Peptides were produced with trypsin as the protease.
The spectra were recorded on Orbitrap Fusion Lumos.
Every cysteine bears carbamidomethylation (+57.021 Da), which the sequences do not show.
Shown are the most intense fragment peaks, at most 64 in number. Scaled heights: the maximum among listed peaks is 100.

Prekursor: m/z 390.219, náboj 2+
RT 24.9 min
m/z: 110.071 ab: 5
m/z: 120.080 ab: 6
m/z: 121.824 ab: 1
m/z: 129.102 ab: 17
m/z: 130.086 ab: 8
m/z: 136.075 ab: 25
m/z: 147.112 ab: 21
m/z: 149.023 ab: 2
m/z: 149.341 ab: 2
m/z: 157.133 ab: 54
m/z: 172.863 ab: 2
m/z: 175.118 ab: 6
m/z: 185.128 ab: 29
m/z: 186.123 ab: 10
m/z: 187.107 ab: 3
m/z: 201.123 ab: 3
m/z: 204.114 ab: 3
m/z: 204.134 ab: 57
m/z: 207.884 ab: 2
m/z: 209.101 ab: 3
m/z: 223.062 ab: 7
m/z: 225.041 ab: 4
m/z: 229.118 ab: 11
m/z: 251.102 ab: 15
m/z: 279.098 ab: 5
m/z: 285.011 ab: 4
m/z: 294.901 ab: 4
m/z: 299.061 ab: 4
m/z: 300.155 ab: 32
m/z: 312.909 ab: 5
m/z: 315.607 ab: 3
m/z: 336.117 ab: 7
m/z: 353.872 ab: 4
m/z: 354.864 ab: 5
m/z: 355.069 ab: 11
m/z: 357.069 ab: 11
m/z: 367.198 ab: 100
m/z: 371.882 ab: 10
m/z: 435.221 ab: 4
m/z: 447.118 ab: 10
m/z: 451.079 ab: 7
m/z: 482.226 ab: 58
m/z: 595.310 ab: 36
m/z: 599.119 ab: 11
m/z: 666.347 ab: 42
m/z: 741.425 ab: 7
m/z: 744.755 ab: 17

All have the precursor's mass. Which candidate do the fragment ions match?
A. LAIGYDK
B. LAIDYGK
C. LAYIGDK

Answer: B
Matched fragment ions of the b and y series: 5 for A, 7 for B and 4 for C.

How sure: 99%
Peak assignments:
- 367.20: y3
- 482.23: y4
- 204.13: y2
- 157.13: a2
- 666.35: y6
- 595.31: y5
- 300.16: AID internal
- 185.13: b2
- 136.08: imm Y
- 147.11: y1
- 129.10: y1-18
- 251.10: DY-28 internal
- 229.12: ID internal
- 186.12: y2-18
- 130.09: y1-17
- 336.12: DYG internal
- 279.10: DY internal
- 201.12: ID-28 internal
- 187.11: y2-17